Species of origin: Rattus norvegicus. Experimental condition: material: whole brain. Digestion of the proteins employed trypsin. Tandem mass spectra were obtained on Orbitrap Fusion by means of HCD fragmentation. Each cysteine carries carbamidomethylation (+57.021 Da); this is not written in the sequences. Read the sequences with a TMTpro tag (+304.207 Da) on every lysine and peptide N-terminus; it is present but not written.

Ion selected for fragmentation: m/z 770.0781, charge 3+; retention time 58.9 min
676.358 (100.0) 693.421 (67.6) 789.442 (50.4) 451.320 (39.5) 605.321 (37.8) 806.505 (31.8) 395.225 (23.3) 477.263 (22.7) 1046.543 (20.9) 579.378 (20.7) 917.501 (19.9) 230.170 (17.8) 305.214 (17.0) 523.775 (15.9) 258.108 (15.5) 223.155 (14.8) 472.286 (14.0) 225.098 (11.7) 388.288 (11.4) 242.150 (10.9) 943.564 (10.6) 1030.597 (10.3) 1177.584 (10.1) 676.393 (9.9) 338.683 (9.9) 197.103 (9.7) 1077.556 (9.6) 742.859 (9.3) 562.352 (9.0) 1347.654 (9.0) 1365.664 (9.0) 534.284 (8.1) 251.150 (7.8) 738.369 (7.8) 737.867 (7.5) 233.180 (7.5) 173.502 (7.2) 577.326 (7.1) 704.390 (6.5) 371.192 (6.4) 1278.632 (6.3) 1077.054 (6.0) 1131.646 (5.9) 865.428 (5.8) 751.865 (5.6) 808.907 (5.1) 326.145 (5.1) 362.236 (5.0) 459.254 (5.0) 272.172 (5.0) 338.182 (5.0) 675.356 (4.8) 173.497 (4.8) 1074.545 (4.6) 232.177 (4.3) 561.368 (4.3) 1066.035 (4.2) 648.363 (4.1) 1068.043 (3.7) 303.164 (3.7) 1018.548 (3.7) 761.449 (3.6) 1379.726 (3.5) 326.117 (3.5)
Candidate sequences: {"GDGAALQEMTSHINQK": "99%"}
Calculated monoisotopic mass: 2307.2138 Da; Precursor error: -0.6 ppm; Intensity explained: 79%; Cleavages seen: 15 of 15; Observed mass: 2307.212 Da; Stretches of unproven order: none
What each peak is: y1 (451.320), y2 (579.378), y3 (693.421), y4 (806.505), y5 (943.564), y5^2 (472.286), y6 (1030.597), y7 (1131.646), b1 (362.236), b2 (477.263), b3 (534.284), b4 (605.321), b5 (676.358), b6 (789.442), b7 (917.501), b8 (1046.543), b9 (1177.584), b10 (1278.632), b11 (1365.664), b12^2 (751.865), b14^2 (865.428), y2-H2O (561.368), y2-NH3 (562.352), y3-NH3 (676.393), b2-H2O (459.254), b11-H2O (1347.654), b12-H2O^2 (742.859), a4 (577.326), a5 (648.363), a6 (761.449), a8 (1018.548), SH-CO internal (197.103), HI-CO internal (223.155), SH internal (225.098), LQ internal (242.150), HI internal (251.150), QE internal (258.108), TSH internal (326.145), SHI internal (338.182), LQE internal (371.192), tag ion (305.214)